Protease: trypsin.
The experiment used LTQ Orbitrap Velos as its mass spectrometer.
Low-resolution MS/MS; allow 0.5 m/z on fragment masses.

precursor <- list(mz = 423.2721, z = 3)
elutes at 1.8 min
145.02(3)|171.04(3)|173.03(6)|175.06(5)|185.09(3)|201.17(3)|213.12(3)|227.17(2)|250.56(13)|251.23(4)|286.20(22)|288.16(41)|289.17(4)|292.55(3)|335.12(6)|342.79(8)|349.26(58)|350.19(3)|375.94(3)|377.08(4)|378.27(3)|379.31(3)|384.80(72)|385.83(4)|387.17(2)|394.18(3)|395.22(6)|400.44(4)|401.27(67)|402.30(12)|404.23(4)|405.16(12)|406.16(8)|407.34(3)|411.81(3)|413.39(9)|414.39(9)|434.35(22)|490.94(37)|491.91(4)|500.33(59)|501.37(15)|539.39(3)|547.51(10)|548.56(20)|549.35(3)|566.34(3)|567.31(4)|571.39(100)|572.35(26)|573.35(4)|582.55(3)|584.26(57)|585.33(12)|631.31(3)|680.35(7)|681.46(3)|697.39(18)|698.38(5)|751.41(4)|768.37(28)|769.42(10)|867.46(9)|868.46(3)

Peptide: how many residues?
12 residues in total.

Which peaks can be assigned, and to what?
a2 (145.02), b2 (173.03), y1 (175.06), y4(2+) (250.56), b3 or y5(2+) (286.20), y2 (288.16), y6(2+) (342.79), b7(2+) (349.26), b8(2+) (384.80), y3 (401.27), y3 isotope (402.30), b9(2+) (434.35), b10(2+) (490.94), y4 (500.33), y4 isotope (501.37), b11(2+) (547.51), y10(2+) (548.56), b6-18 (566.34), b6-17 (567.31), y5 (571.39), y5 isotope (572.35), b6 (584.26), b6 isotope (585.33), b7-17 (680.35), b7-17 isotope (681.46), b7 (697.39), b7 isotope (698.38), b8-17 (751.41), b8 (768.37), b8 isotope (769.42), b9 (867.46), b9 isotope (868.46)

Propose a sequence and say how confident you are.
TALLNALAVLLR
Posterior probability: 99%